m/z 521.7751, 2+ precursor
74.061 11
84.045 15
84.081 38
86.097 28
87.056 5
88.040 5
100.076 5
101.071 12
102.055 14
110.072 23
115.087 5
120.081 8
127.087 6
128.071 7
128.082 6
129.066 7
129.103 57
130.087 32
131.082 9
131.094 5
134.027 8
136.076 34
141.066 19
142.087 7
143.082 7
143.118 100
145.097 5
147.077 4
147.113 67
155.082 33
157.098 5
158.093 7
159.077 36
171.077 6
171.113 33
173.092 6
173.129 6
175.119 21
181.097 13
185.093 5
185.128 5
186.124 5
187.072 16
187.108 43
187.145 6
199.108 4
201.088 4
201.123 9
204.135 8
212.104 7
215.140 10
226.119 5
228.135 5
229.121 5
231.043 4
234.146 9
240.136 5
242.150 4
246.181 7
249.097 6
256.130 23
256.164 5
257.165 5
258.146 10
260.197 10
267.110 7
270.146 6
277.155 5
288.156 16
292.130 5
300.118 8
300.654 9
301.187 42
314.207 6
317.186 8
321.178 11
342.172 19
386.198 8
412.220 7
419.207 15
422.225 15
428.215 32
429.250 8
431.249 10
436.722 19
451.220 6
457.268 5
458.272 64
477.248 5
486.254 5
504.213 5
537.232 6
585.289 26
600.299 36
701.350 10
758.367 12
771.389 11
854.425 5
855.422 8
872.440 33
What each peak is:
- imm(T), 74.06
- imm(K-NH3), 84.08
- y1-H2O, 129.10
- y1-NH3, 130.09
- imm(Y), 136.08
- a2, 143.12
- y1, 147.11
- b2, 171.11
- y2, 234.15
- y3, 321.18
- y6^2, 386.20
- y4, 422.23
- y7^2, 436.72
- int. TK(cm)Y, 451.22
- y8-H2O^2, 477.25
- y8^2, 486.25
- y5, 585.29
- y6, 771.39
- y7-H2O, 854.43
- y7, 872.44
Match: AVTK(cm)YTSSK
Conf.: 0.75
Observed mass: 1041.536 Da

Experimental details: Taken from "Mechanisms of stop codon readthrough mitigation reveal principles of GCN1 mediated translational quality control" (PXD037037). The study's record names Caenorhabditis elegans and Homo sapiens. Protease used: trypsin. These are HCD spectra acquired on Q Exactive HF.